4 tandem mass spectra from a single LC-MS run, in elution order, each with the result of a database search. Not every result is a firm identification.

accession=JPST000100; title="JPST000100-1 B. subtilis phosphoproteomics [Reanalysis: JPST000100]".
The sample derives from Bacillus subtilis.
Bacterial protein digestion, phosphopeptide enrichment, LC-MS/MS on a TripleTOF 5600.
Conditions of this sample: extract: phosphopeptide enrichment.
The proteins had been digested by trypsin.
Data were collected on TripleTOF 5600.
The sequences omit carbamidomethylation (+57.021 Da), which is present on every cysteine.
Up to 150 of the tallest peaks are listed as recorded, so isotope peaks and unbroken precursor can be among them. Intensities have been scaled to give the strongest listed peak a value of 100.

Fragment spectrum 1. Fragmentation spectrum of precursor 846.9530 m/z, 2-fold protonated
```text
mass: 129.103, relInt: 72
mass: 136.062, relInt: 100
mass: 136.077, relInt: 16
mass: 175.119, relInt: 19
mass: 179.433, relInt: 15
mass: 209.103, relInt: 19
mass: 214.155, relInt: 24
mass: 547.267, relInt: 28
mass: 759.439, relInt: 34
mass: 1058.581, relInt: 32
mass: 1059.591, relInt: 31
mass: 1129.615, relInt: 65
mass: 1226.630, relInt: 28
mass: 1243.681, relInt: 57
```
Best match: QIAHNAGLEGSVIVER
Estimated confidence: fairly high, 90%
Molecular formula: C72H121N23O24 | Explained intensity: 62% | Bonds covered: 5 of 15 | Protein: Chaperonin GroEL (groEL, P28598)
Ions assigned: y11 = 1129.615, y12 = 1243.681, y7 = 759.439, y10 = 1058.581, y10 isotope = 1059.591, b5-NH3 = 547.267, y12-NH3 = 1226.630, a2 = 214.155, y1 = 175.119, internal AH = 209.103

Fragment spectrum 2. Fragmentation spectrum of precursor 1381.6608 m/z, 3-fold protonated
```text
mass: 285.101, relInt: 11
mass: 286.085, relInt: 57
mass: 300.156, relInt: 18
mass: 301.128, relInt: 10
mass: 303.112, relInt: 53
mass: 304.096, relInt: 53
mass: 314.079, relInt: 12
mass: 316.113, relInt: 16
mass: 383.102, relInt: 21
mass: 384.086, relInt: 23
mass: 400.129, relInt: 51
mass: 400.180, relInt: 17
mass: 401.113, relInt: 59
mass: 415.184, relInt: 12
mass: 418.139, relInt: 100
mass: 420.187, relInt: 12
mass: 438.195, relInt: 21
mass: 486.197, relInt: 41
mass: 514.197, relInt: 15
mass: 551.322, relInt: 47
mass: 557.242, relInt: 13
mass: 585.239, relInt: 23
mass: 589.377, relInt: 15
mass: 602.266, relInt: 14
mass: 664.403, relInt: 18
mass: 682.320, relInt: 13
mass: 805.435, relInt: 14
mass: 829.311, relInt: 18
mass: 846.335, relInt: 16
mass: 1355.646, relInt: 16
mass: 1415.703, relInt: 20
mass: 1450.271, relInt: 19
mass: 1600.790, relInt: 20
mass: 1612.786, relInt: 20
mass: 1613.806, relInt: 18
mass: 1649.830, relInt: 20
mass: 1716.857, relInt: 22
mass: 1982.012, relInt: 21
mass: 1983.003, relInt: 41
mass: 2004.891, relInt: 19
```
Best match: NGMDLADEVGDETTGDMLLAIHQNIEKHNWMLKAYLG
Estimated confidence: low, 60%
Ions assigned: b4 = 418.139, b4-NH3 = 401.113, b3-NH3 = 286.085, internal GMD = 304.096, b3 = 303.112, b4-H2O = 400.129, y5 = 551.322, y16 isotope = 1983.003, b6-NH3 = 585.239, y16 = 1982.012, y6 = 664.403, internal DLA = 300.156, b8-NH3 = 829.311, b8 = 846.335, internal ADE = 316.113, b5-NH3 = 514.197, b6 = 602.266, internal DLAD = 415.184, b3-H2O = 285.101, internal NW = 301.128

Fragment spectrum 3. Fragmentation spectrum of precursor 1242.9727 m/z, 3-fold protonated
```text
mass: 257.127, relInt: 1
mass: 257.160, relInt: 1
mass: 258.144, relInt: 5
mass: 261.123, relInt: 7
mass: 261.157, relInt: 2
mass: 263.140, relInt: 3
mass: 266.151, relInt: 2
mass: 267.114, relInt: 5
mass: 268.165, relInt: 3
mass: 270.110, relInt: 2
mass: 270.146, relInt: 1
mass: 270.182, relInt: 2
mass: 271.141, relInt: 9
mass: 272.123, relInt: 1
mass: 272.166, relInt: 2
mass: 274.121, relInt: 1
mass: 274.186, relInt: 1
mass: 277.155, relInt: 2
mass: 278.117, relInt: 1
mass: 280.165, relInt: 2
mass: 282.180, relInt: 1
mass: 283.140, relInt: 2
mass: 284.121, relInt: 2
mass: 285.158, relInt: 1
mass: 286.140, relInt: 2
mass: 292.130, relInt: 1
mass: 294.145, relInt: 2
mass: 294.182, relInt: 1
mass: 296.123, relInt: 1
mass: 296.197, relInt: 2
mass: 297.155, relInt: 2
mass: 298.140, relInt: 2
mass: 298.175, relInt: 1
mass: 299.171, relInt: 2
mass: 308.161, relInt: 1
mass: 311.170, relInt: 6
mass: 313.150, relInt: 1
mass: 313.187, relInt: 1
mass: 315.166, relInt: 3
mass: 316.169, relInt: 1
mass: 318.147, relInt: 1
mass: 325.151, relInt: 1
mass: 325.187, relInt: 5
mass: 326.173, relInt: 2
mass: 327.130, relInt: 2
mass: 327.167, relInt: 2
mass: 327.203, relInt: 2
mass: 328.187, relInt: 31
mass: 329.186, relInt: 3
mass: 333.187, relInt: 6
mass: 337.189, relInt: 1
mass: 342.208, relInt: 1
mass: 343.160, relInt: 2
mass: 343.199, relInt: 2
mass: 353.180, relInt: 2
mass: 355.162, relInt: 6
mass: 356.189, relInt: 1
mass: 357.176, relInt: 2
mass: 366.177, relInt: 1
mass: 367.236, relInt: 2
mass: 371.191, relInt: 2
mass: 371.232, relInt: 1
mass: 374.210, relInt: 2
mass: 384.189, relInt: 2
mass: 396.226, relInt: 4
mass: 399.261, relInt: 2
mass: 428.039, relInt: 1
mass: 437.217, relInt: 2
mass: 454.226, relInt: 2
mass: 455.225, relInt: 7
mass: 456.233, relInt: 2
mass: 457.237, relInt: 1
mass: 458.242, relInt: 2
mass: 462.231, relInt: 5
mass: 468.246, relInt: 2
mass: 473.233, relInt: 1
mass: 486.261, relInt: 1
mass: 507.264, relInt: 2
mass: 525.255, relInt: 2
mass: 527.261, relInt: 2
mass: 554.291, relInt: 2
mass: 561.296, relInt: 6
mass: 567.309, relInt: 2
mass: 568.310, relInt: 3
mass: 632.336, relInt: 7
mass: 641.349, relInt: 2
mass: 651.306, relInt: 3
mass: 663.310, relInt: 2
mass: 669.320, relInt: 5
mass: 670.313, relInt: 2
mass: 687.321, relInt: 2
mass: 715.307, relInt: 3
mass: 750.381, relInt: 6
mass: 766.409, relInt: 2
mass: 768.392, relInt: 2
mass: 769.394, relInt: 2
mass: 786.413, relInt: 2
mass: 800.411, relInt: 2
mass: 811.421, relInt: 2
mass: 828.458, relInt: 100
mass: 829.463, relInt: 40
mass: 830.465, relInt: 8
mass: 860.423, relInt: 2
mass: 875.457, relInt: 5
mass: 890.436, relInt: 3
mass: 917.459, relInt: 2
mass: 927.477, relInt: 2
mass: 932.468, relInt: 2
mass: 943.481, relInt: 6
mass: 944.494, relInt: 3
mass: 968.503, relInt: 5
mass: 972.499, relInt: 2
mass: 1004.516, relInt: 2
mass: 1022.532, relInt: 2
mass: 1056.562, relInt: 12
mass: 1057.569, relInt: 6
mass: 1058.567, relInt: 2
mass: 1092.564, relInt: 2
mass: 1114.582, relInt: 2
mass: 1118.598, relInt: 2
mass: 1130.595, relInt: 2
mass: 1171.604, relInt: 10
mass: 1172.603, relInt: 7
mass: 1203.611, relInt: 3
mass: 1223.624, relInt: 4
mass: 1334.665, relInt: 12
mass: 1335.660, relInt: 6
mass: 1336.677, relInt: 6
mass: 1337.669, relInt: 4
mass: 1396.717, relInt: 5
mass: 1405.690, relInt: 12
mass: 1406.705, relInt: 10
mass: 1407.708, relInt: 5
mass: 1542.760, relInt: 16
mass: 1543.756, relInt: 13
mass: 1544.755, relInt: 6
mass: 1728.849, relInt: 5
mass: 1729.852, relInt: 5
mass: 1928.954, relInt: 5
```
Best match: VIDVGTGSGILSIAAAMLEAESVHAYDLDPVAVESAR
Estimated confidence: fairly high, 90%
Molecular formula: C162H264N42O56S | Explained intensity: 61% | Bonds covered: 15 of 36 | Protein: Ribosomal protein L11 methyltransferase (prmA, P54460)
Ions assigned: y8 = 828.458, y8 isotope = 829.463, b3 = 328.187, y14 = 1542.760, y14 isotope = 1543.756, y12 = 1334.665, y13 = 1405.690, y10 = 1056.562, y13 isotope = 1406.705, y11 = 1171.604, y8 2nd isotope = 830.465, y6 = 632.336, y11 isotope = 1172.603, y14 2nd isotope = 1544.755, y9 = 943.481, y12 isotope = 1335.660, y5 = 561.296, y10 isotope = 1057.569, y3 = 333.187, y16 isotope = 1729.852, y4 = 462.231, internal VGT = 258.144, y16 = 1728.849, y18 = 1928.954, y13 2nd isotope = 1407.708, internal VGTG = 315.166, internal PVA = 268.165, internal LDP = 326.173, y10 2nd isotope = 1058.567, b9-H2O = 768.392, y8-NH3 = 811.421, internal PVAV = 367.236, internal VAV = 270.182, b9 = 786.413, internal SIAA = 343.199, internal IAAA = 327.203, b6-H2O = 567.309, internal DVG = 272.123, internal AML = 316.169, y6-NH3^2+ = 308.161, internal AAM = 274.121

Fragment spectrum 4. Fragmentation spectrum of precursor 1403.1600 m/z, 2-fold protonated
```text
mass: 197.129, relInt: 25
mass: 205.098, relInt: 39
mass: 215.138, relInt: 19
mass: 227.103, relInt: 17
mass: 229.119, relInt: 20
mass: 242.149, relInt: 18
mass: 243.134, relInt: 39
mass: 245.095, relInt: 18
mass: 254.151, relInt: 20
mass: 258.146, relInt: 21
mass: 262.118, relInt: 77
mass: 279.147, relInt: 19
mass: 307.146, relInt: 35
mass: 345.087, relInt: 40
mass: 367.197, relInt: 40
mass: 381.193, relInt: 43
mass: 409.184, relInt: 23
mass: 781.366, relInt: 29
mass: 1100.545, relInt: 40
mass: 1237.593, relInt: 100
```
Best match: GFGFIEVEGGDDVFVHFTAIEGDGYK
Estimated confidence: fairly high, 90%
Molecular formula: C130H181N29O41 | Explained intensity: 69% | Bonds covered: 7 of 25 | Protein: Cold shock protein CspD (cspD, P51777)
Ions assigned: y11 = 1237.593, b3 = 262.118, a4 = 381.193, y10 = 1100.545, y3 = 367.197, b2 = 205.098, internal IE = 243.134, y7 = 781.366, b4 = 409.184, internal EV = 229.119, internal IE-CO = 215.138